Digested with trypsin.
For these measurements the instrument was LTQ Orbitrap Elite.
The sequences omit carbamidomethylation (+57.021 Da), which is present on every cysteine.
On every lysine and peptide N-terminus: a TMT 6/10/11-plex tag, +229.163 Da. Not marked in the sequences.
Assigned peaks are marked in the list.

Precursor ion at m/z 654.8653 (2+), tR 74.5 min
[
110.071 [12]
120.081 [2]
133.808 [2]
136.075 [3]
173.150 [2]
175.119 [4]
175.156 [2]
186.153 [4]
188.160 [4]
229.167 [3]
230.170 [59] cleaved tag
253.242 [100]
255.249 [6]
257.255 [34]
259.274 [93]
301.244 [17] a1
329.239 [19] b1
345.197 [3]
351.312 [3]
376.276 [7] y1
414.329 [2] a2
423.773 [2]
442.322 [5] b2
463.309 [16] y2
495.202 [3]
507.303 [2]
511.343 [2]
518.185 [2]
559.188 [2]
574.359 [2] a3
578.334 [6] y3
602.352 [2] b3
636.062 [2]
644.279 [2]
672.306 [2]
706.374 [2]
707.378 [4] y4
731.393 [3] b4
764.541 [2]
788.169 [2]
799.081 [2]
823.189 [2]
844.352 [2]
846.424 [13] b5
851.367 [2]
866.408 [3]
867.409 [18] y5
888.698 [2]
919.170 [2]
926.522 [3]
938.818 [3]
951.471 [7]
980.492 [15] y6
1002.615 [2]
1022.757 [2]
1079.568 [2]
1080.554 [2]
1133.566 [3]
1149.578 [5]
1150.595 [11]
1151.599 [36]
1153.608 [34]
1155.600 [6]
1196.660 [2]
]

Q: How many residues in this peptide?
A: It has 7 residues.

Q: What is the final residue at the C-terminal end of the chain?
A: That is lysine (K).

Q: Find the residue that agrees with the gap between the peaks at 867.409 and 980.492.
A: The difference is 113.083, which corresponds to leucine or isoleucine (L/I), residue mass 113.084.

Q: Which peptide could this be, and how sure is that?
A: VICEDSK [0.99]

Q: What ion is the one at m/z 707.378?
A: The peak at m/z 707.378 is the ion y4, which here means the last 4 residues (EDSK), charge 1+.

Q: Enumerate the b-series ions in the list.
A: b1, b2, b3, b4 and b5.